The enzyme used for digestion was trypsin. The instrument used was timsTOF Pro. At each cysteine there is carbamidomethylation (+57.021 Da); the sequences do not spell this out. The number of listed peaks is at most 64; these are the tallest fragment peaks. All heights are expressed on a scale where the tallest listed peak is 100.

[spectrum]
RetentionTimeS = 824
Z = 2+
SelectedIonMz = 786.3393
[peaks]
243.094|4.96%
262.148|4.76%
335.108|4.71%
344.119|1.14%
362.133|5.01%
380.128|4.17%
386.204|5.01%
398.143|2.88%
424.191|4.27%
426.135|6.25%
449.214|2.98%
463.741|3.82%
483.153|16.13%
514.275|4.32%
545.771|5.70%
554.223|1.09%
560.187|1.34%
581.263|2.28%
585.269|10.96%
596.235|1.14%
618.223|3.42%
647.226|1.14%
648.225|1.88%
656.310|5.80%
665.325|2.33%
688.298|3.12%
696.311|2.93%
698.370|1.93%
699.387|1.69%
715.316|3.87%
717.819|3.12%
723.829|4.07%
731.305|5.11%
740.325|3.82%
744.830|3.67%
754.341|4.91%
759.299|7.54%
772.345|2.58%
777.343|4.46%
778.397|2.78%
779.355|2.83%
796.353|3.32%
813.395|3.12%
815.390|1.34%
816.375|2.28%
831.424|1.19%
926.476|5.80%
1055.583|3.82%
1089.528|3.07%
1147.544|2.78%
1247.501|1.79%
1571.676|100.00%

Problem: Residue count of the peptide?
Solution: 13 residues long.

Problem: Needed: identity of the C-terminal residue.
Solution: The residue is arginine (R).

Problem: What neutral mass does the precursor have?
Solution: 1570.664 Da, which is the difference m/z − 1.00728 multiplied by 2.

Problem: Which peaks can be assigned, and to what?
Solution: 1571.676 is precursor, 483.153 is b4, 585.269 is y5, 759.299 is b6, 426.135 is b3, 926.476 is y8, 731.305 is a6, 362.133 is b3-CH4SO, 754.341 is precursor-CH4SO++, 262.148 is y2, 777.343 is precursor-H2O++, 463.741 is y8++, 796.353 is y7-NH3, 813.395 is y7, 1089.528 is y9, 398.143 is a3, 698.370 is y6

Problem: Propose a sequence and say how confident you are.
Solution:
1. M(ox)DYGYIDIHADSR, near certain, 99%

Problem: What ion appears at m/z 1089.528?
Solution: m/z 1089.528 is due to y9, that is, the last 9 residues (YIDIHADSR), charge 1+.

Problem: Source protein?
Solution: Dipeptidyl aminopeptidase A (STE13, P33894), residues 507 to 519.